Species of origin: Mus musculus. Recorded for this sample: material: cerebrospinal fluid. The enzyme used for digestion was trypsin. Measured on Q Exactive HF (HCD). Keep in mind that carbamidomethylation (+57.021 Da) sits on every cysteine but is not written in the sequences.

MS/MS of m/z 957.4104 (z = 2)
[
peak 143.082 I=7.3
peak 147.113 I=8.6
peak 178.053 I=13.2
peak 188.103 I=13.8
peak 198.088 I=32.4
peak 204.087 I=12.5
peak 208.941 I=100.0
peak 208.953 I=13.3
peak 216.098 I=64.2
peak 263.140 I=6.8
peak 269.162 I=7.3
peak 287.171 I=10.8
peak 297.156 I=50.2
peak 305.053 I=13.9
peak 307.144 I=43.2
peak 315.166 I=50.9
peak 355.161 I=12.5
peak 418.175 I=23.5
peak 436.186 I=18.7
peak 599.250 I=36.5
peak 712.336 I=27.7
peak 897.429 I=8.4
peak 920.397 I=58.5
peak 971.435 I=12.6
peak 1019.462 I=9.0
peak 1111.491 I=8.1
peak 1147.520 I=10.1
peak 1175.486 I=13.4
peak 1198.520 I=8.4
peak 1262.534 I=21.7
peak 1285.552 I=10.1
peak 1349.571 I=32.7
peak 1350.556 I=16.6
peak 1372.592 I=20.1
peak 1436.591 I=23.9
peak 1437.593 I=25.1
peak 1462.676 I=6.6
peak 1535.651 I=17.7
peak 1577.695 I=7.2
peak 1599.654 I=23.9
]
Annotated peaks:
147.11  y1 +K
307.14  y2 +C
436.19  y3 +E
599.25  y4 +Y
712.34  y5 +L
971.44  y7 +CV
1175.49  y9 +GM(ox)
1262.53  y10 +S
1436.59  y12 +SS
1599.65  y13 +Y
216.10  b2 +NT
315.17  b3 +V
418.18  y3-H2O
1111.49  y9-CH4SO
1198.52  y10-CH4SO
1285.55  y11-CH4SO
1372.59  y12-CH4SO
1535.65  y13-CH4SO
198.09  b2-H2O
297.16  b3-H2O
188.10  a2
287.17  a3
263.14  internal VY
1437.59  y12 M+1
Proposed peptide: NTVYSSSGM(ox)CVLYECK
Confidence in the match: secure
Not ruled out: none close
Mods: oxidation on M9
Formula: C79H124N20O29S3
Calculated monoisotopic mass: 1912.8005 Da
Precursor mass error: +3.0 ppm
Backbone bonds with an ion: 11 of 15
Taxon: Mus musculus
Measured neutral mass: 1912.806 Da